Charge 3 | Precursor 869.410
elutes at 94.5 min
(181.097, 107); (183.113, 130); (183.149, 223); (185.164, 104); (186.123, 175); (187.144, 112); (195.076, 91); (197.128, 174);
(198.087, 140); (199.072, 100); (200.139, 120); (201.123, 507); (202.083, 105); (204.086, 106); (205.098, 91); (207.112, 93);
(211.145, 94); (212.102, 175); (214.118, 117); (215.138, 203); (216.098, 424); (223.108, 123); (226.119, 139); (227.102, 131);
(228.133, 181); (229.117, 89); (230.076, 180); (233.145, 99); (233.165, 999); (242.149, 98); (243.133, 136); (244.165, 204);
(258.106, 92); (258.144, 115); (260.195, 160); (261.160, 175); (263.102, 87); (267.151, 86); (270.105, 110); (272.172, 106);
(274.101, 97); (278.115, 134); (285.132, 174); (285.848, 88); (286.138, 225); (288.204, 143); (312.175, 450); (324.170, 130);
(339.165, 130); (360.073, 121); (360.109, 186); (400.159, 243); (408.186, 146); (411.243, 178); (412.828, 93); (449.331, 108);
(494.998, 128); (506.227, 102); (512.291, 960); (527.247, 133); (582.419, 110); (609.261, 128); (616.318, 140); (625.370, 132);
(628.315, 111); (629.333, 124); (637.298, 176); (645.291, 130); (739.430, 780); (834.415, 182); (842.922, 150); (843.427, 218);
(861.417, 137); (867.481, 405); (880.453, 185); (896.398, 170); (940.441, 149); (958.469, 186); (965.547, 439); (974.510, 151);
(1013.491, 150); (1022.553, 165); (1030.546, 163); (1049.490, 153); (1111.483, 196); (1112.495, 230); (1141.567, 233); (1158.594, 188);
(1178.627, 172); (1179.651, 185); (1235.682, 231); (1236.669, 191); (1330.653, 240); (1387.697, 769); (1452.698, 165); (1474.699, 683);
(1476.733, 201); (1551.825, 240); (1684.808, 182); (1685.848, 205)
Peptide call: LFGTDGTDN[Deamidated]PLSGGDQYQNITVHR
Estimated probability: 90%
Also possible: LFGTDGTDNPLSGGDQYQNITVHR picked at isotope +1, probability 10%
Theoretical neutral mass: 2605.2045 Da
Cleavages seen: 13 of 23
Neutral mass: 2605.208 Da
Order taken from the database: L1-F2, G3-N9, P10-L11, G14-D15, H23-R24
Explained peaks (first sequence): 233.17 a2, 512.29 y4, 739.43 y6, 1387.70 y12, 1474.70 y13, 312.18 y2, 867.48 y7, 1330.65 y11, 1141.57 y9-NH3, 843.43 y15(2+)+i, 1158.59 y9, 834.42 y15-NH3(2+), 1684.81 y15, 230.08 GGD internal, 411.24 y3, 261.16 b2, 1030.55 y8, 842.92 y15(2+), 527.25 PLSGGD internal, 625.37 y5, 258.14 LSG internal, 628.32 y10-H2O(2+), 202.08 SGG internal, 274.10 GTD internal

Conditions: In terms of species, the sample is from Homo sapiens. These are HCD spectra.